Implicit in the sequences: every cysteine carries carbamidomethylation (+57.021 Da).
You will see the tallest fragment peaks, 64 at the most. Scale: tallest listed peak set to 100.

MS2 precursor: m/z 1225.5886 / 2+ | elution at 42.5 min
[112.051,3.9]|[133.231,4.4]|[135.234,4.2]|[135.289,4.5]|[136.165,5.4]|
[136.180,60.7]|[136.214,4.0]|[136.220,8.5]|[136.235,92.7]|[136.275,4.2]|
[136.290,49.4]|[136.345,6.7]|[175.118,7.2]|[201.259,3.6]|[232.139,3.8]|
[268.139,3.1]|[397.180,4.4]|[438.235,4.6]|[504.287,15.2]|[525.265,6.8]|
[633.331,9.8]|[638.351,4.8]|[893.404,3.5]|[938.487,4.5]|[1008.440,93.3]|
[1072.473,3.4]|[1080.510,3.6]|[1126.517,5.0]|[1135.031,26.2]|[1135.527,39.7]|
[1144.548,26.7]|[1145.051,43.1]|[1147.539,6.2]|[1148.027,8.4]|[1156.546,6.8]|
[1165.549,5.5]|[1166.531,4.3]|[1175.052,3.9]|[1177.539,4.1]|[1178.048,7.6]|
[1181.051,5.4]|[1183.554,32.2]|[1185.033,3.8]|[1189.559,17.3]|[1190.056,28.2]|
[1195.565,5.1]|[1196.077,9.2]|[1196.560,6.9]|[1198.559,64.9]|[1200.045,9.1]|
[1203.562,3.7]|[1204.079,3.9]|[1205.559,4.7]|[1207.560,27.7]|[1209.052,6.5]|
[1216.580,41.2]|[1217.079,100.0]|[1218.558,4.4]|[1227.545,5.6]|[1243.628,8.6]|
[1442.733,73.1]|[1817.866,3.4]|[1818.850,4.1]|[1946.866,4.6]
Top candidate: (-17.03)-QRESYFVDAQPQQKEEGSKGR, fairly high, 90%
Monoisotopic mass: 2449.1622 Da | Matched intensity: 34% | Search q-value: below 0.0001 | Residues whose order the peaks leave open: Q1-R2, S4-V7, A9-Q10, P11-E15, G17-K19
Fragment annotation:
y1	175.12
y2	232.14
b2	268.14
b3	397.18
y5	504.29
y6	633.33
b7	893.40
b8	1008.44
p-H2O^2	1216.58
p-NH3^2	1217.08
y11	1243.63
y13	1442.73
b15	1817.87
b16	1946.87

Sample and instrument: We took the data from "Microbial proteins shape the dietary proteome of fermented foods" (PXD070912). Recorded for this sample: material: tempeh; extract: SDS lysate, S-Trap tryptic peptides. Protease: trypsin. Instrument: Orbitrap Exploris 480; fragmentation: HCD.